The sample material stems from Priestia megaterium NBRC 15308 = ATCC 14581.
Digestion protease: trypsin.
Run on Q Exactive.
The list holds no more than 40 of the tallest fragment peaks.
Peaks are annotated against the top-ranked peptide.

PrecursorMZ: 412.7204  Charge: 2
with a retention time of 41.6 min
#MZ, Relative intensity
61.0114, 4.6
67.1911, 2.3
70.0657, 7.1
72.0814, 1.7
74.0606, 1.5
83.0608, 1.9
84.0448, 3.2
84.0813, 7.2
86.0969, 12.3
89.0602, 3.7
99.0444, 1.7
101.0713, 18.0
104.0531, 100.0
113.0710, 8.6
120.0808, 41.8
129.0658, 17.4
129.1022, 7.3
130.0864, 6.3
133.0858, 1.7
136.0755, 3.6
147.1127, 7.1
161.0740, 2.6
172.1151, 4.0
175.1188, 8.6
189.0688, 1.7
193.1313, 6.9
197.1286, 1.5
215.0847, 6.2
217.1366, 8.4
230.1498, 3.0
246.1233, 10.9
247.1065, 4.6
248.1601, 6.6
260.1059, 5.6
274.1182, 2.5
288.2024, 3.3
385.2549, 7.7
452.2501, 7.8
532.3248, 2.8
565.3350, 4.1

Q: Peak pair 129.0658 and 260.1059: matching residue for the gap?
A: gap=131.0401; residue=methionine (M); residue mass=131.0405

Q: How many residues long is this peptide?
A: Residue count: 8.

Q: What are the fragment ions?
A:
- 147.11: y1 +K
- 248.16: y2 +T
- 452.25: y4 +GF
- 565.34: y5 +L
- 129.07: b2 +AG
- 260.11: b3 +M
- 129.10: y1-18
- 130.09: y1-17
- 230.15: y2-18
- 101.07: a2
- 161.07: internal GM-28
- 189.07: internal GM
- 74.06: imm(T)
- 84.08: imm(K-17)
- 86.10: imm(L/I)
- 104.05: imm(M)
- 120.08: imm(F)

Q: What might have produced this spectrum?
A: AGMLGFTK
Est. probability: 0.99

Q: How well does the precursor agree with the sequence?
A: From the calculated m/z, 412.7204, an error of 0.0 ppm follows.

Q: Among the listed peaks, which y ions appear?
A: y1, y2, y4 and y5.